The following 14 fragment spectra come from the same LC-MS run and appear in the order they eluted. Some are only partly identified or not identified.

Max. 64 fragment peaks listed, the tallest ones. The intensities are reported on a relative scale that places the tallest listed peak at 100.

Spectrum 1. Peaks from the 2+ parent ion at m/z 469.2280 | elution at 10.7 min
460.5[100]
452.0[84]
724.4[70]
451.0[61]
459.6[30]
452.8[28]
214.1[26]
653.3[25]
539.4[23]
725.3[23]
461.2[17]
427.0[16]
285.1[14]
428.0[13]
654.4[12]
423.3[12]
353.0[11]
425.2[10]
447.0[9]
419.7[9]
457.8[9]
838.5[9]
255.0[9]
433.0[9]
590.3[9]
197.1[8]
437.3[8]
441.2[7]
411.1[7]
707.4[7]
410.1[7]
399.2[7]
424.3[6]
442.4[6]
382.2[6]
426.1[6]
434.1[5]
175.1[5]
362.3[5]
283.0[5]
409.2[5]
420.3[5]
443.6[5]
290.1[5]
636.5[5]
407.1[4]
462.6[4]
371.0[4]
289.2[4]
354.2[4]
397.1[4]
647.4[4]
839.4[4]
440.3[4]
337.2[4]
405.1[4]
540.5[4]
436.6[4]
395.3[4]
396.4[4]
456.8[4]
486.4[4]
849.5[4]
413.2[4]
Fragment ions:
mz,ion
175.1,y(1) +R
289.2,y(2) +N
452.0,y(3) +Y
539.4,y(4) +S
653.3,y(5) +N
724.4,y(6) +A
838.5,y(7) +N
419.7,y(7)++
214.1,b(2) +VN
285.1,b(3) +A
399.2,b(4) +N
486.4,b(5) +S
707.4,y(6)-NH3
197.1,b(2)-NH3
382.2,b(4)-NH3
460.5,prec-H2O++
540.5,y(4) isotope
654.4,y(5) isotope
725.3,y(6) isotope
839.4,y(7) isotope
Matches: {"VNANSYNR": "high"}

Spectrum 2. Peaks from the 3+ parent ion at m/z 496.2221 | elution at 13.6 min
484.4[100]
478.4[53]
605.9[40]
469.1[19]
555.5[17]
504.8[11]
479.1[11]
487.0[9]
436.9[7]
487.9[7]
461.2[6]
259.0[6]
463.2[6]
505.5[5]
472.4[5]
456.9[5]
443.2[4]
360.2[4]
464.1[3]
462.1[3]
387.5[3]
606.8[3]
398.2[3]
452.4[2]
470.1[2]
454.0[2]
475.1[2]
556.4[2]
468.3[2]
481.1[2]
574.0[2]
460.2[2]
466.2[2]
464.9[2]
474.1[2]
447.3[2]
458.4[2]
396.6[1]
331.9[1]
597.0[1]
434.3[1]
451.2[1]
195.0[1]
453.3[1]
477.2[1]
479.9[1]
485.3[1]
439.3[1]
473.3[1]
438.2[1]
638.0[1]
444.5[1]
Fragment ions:
mz,ion
504.8,y(8)++
555.5,y(9)++ +T
605.9,y(10)++ +T
479.1,b(4)
478.4,b(8)++
360.2,b(3)-H2O
469.1,b(8)-H2O++
Matches: {"EM(+15.99)TTSM(+15.99)LEDNKR": "fairly high"}

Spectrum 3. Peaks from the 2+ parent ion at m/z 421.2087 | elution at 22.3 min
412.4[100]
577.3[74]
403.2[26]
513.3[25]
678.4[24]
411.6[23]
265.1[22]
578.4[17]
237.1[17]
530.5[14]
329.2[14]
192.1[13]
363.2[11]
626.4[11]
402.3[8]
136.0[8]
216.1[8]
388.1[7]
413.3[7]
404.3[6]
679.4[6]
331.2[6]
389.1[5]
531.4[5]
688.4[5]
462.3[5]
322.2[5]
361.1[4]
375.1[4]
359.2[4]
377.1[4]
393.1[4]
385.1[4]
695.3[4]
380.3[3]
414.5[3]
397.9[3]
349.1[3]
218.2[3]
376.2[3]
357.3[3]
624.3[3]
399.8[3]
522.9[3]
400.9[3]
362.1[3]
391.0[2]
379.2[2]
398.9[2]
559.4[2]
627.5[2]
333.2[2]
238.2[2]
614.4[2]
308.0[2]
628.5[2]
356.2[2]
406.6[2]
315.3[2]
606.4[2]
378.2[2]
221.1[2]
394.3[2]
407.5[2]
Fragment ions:
mz,ion
218.2,y(2) +AK
331.2,y(3) +I
462.3,y(4) +M
577.3,y(5) +D
678.4,y(6) +T
265.1,b(2) +YT
380.3,b(3) +D
624.3,b(5) +MI
695.3,b(6) +A
237.1,a(2)
412.4,prec-H2O++
578.4,y(5) isotope
679.4,y(6) isotope
Matches: {"YTDMIAK": "high"}

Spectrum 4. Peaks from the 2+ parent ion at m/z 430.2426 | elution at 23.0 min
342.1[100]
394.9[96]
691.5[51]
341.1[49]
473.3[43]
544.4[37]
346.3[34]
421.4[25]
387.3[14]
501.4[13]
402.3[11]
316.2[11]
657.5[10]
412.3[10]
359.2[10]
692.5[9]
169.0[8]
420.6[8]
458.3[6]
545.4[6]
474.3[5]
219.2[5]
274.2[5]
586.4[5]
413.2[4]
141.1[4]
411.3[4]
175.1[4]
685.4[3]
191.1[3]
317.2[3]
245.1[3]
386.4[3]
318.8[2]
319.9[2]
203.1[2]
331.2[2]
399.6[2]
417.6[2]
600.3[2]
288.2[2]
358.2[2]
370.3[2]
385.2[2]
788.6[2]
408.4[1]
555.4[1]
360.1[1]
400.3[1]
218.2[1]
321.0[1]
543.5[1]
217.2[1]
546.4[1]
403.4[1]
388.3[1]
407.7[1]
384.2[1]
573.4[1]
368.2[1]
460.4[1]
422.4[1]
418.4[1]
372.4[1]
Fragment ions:
mz,ion
175.1,y(1) +R
274.2,y(2) +V
402.3,y(3) +Q
473.3,y(4) +A
544.4,y(5) +A
691.5,y(6) +F
346.3,y(6)++
394.9,y(7)++ +P
169.0,b(2) +AP
316.2,b(3) +F
387.3,b(4) +A
458.3,b(5) +A
586.4,b(6) +Q
685.4,b(7) +V
141.1,a(2)
359.2,a(4)
657.5,a(7)
421.4,prec-H2O++
388.3,b(4) isotope
403.4,y(3) isotope
474.3,y(4) isotope
545.4,y(5) isotope
692.5,y(6) isotope
Matches: {"APFAAQVR": "high"}

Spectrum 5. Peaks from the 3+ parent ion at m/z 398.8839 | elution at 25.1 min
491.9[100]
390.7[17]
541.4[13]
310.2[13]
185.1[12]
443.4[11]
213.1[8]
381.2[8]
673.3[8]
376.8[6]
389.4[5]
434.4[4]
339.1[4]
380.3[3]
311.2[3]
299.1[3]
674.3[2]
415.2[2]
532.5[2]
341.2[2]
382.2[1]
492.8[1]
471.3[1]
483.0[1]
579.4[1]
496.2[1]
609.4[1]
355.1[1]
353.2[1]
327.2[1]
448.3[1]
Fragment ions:
mz,ion
310.2,y(2) +YK
390.7,y(6)++
491.9,y(8)++ +SD
541.4,y(9)++ +V
213.1,b(2) +LV
415.2,b(4) +SD
443.4,b(8)++
376.8,b(7)-H2O++
434.4,b(8)-H2O++
185.1,a(2)
Matches: {"LVSDNKLDYK": "high"}

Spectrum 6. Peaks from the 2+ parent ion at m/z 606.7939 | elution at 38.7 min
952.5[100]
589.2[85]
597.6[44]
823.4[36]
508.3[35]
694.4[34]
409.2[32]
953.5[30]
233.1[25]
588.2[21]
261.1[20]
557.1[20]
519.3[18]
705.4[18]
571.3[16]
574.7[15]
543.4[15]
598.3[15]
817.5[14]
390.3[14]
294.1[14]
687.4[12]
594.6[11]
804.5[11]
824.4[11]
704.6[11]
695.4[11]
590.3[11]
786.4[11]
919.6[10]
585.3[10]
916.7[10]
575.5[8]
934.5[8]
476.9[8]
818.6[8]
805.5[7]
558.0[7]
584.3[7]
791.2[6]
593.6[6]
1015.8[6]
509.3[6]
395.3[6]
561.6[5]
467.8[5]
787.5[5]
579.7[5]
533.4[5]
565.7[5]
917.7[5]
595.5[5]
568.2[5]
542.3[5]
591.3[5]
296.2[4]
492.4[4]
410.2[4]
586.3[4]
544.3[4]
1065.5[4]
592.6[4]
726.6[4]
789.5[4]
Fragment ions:
mz,ion
294.1,y(2) +M(+15.99)K
409.2,y(3) +D
508.3,y(4) +V
694.4,y(6) +SV
823.4,y(7) +E
952.5,y(8) +E
476.9,y(8)++
1065.5,y(9) +L
533.4,y(9)++
261.1,b(2) +FL
390.3,b(3) +E
519.3,b(4) +E
705.4,b(6) +SV
804.5,b(7) +V
919.6,b(8) +D
934.5,y(8)-H2O
687.4,b(6)-H2O
786.4,b(7)-H2O
233.1,a(2)
597.6,prec-H2O++
410.2,y(3) isotope
509.3,y(4) isotope
695.4,y(6) isotope
787.5,b(7)-H2O isotope
824.4,y(7) isotope
953.5,y(8) isotope
Matches: {"FLEESVVDM(+15.99)K": "high"}

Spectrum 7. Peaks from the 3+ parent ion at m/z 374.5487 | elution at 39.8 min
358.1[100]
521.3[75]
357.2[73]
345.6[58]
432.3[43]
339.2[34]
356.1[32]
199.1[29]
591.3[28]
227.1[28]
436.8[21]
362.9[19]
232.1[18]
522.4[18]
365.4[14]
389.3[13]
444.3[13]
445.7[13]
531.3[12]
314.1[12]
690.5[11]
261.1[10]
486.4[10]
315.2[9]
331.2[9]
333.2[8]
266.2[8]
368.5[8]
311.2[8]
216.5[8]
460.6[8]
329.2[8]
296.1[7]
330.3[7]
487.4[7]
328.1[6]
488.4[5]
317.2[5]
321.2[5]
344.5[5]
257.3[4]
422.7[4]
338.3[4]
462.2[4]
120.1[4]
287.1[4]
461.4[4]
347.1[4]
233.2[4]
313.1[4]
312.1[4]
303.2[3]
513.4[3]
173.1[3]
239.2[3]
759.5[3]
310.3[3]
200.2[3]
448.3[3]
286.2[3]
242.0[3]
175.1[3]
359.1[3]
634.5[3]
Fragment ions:
mz,ion
175.1,y(1) +R
232.1,y(2) +G
432.3,y(4) +SL
531.3,y(5) +V
266.2,y(5)++
331.2,b(3) +KSD
444.3,b(4) +I
591.3,b(5) +F
690.5,b(6) +V
345.6,b(6)++
389.3,b(7)++ +S
445.7,b(8)++ +L
199.1,b(2)-NH3
313.1,b(3)-H2O
314.1,b(3)-NH3
436.8,b(8)-H2O++
303.2,a(3)
120.1,immonium F
Matches: {"KSDIFVSLGR": "high"}

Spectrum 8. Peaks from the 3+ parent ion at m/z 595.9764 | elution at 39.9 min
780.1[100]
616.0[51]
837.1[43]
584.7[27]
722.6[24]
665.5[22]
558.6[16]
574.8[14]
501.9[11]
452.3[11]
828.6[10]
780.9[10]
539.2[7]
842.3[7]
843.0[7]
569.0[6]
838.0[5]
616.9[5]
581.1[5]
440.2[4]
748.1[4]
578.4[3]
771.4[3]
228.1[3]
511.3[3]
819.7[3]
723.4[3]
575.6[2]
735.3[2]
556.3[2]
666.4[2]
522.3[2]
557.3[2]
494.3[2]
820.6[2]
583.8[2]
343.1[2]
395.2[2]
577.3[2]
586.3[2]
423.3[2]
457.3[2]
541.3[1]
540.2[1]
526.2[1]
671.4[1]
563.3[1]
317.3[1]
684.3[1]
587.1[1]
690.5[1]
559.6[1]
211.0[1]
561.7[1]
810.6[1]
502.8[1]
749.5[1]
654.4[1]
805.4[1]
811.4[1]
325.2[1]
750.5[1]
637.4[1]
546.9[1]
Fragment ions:
mz,ion
452.3,y(8)++
501.9,y(9)++ +V
616.0,y(11)++ +DI
665.5,y(12)++ +V
722.6,y(13)++ +N
780.1,y(14)++ +D
837.1,y(15)++ +N
228.1,b(2) +LN
556.3,b(5) +DNV
735.3,b(13)++
440.2,b(4)-NH3
539.2,b(5)-NH3
558.6,y(10)++ or y(15)+++
540.2,b(5)-NH3 isotope
Matches: {"LNDNVDIVGM(+15.99)RPEIGK": "high"}

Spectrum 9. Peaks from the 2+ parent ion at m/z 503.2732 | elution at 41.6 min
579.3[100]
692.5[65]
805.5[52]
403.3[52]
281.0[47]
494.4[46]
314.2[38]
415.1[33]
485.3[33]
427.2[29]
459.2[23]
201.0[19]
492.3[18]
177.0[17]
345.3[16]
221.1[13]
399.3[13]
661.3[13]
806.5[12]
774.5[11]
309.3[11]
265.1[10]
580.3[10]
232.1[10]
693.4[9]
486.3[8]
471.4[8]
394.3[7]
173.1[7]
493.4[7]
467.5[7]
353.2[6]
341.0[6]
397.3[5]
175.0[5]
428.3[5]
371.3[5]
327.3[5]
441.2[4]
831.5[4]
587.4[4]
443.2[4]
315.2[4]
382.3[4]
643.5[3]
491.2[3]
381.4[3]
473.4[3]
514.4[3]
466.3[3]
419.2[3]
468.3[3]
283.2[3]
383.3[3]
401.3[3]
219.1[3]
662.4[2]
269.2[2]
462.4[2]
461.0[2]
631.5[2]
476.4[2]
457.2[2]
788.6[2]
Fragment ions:
mz,ion
232.1,y(2) +GR
345.3,y(3) +L
492.3,y(4) +M(+15.99)
579.3,y(5) +S
692.5,y(6) +L
805.5,y(7) +L
403.3,y(7)++
201.0,b(2) +AE
314.2,b(3) +L
427.2,b(4) +L
514.4,b(5) +S
661.3,b(6) +M(+15.99)
774.5,b(7) +L
831.5,b(8) +G
327.3,y(3)-H2O
173.1,a(2)
399.3,a(4)
494.4,prec-H2O++
428.3,b(4) isotope
493.4,y(4) isotope
580.3,y(5) isotope
662.4,b(6) isotope
693.4,y(6) isotope
806.5,y(7) isotope
Matches: {"AELLSM(+15.99)LGR": "high"}

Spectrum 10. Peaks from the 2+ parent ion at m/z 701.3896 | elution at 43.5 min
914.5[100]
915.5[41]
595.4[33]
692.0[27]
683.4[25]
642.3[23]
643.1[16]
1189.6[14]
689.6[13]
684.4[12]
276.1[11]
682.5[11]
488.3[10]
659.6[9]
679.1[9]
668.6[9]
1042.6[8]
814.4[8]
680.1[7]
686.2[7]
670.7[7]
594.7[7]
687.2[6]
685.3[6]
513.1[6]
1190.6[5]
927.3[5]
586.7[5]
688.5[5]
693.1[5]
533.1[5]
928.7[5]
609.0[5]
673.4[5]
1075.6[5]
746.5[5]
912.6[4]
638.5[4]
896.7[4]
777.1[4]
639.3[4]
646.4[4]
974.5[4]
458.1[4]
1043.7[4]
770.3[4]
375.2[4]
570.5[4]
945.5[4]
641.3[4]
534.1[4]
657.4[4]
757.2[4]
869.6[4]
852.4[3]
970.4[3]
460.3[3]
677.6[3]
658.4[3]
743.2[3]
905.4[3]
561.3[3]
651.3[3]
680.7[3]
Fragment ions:
mz,ion
375.2,y(3) +EVK
746.5,y(7)
914.5,y(9) +PA
1042.6,y(10) +Q
1189.6,y(11) +F
595.4,y(11)++
488.3,b(4)
770.3,b(7) +PAN
869.6,b(8) +V
970.4,b(9) +T
638.5,b(6)-H2O
852.4,b(8)-NH3
460.3,a(4)
915.5,y(9) isotope
1043.7,y(10) isotope
1190.6,y(11) isotope
Matches: {"IVFQPANVTGEVK": "high"}

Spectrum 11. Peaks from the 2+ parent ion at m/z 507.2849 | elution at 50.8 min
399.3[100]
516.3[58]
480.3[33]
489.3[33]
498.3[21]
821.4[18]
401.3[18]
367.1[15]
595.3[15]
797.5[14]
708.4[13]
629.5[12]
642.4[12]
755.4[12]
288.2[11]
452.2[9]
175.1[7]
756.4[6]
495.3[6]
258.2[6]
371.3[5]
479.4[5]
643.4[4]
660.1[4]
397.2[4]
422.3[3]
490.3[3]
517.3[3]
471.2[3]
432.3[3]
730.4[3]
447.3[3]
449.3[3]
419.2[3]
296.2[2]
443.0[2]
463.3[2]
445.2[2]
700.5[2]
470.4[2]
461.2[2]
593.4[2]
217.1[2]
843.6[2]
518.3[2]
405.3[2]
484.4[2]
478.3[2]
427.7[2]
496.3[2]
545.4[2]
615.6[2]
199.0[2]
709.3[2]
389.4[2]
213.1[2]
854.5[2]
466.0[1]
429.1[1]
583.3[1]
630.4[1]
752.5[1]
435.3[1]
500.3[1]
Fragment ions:
mz,ion
175.1,y(1) +R
288.2,y(2) +L
401.3,y(3) +L
516.3,y(4) +D
629.5,y(5) +L
700.5,y(6) +A
797.5,y(7) +P
399.3,y(7)++
443.0,y(8)++ +S
296.2,b(3)-H2O
367.1,b(4)-H2O
480.3,b(5)-H2O
595.3,b(6)-H2O
708.4,b(7)-H2O
821.4,b(8)-H2O
517.3,y(4) isotope
630.4,y(5) isotope
709.3,b(7)-H2O isotope
Matches: {"ESPALDLLR": "high"}

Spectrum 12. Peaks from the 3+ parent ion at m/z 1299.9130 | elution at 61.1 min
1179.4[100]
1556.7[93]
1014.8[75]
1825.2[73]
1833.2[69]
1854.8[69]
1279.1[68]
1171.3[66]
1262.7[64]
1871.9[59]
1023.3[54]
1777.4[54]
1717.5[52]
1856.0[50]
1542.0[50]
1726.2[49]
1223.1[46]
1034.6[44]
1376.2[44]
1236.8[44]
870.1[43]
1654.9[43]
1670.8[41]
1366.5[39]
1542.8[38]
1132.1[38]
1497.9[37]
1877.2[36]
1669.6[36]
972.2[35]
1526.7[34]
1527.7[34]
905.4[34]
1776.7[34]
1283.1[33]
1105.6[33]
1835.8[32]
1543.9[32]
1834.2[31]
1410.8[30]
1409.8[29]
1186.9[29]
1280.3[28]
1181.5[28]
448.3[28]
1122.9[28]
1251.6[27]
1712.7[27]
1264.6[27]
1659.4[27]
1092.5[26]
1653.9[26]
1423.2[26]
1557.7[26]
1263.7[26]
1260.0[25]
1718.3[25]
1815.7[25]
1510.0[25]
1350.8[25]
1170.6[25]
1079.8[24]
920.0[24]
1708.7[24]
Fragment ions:
mz,ion
448.3,y(4)
905.4,y(8)
1034.6,y(9) +E
1262.7,y(11) +NN
1409.8,y(12) +M(+15.99)
1556.7,y(13) +M(+15.99)
1871.9,y(16) +DSI
972.2,y(17)++ +A
1122.9,y(20)++ +TVT
1186.9,y(21)++ +Q
1423.2,y(25)++
1181.5,b(10)
1526.7,b(13) +MTI
1654.9,b(14) +Q
1669.6,b(29)++
1726.2,b(30)++ +I
1776.7,b(31)++ +T
1833.2,b(32)++ +L
1263.7,y(11) isotope
1410.8,y(12) isotope
1527.7,b(13) isotope
1557.7,y(13) isotope
Matches: {"DVSENTEYDKMTIQTVTADSIM(+15.99)M(+15.99)NNEDNDITLSK": "low", "DVSENTEYDKM(+15.99)TIQTVTADSIMM(+15.99)NNEDNDITLSK": "very low"}
Same sequence; the site is what is uncertain.

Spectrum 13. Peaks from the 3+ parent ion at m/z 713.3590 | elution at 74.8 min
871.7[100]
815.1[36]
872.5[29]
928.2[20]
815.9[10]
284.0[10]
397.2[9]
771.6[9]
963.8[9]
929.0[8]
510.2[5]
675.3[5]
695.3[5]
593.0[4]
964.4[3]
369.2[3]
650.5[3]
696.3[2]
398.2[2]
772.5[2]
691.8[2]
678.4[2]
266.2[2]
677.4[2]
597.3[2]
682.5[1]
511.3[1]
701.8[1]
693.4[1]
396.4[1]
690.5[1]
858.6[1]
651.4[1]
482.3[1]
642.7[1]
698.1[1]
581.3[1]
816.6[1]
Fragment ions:
mz,ion
593.0,y(10)++
650.5,y(11)++ +D
771.6,y(13)++ +EI
815.1,y(14)++ +S
871.7,y(15)++ +I
928.2,y(16)++ +I
963.8,y(17)++ +A
675.3,y(18)+++ +P
284.0,b(3) +DPA
397.2,b(4) +I
510.2,b(5) +I
369.2,a(4)
398.2,b(4) isotope
511.3,b(5) isotope
Matches: {"DPAIISEIDGFVEFSENKK": "fairly high"}

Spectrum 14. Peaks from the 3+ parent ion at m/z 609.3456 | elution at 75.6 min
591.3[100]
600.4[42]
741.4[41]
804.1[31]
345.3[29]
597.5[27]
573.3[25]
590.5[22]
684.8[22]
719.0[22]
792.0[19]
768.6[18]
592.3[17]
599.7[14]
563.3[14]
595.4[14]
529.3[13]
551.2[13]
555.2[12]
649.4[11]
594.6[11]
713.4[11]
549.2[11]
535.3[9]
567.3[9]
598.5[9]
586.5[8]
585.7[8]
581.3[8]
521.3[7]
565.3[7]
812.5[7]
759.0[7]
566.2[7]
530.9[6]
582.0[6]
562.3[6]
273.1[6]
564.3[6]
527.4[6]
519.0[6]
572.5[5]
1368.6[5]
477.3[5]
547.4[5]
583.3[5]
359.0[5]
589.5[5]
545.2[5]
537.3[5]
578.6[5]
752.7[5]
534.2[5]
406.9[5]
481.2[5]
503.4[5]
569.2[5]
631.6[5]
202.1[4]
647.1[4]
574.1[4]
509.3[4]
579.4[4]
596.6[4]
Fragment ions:
mz,ion
345.3,y(3) +TPK
529.3,y(5) +AL
600.4,y(6) +A
202.1,b(2) +SN
273.1,b(3) +A
713.4,b(7)
812.5,b(8) +V
649.4,b(13)++
1368.6,b(14) +A
684.8,b(14)++
741.4,b(15)++ +L
792.0,b(16)++ +T
719.0,y(14)-H2O++
804.1,y(16)-H2O++
555.2,b(11)-H2O++
768.6,y(15)-H2O++ or y(8)-H2O
Matches: {"SNAVDLIVIDSVAALTPK": "fairly high"}

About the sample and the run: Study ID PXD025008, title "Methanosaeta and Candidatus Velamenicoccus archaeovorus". Enzyme used for proteolysis: trypsin. Acquisition details: instrument LTQ Orbitrap Velos, fragmentation CID. Fragment masses are of low resolution, good to about 0.5 m/z.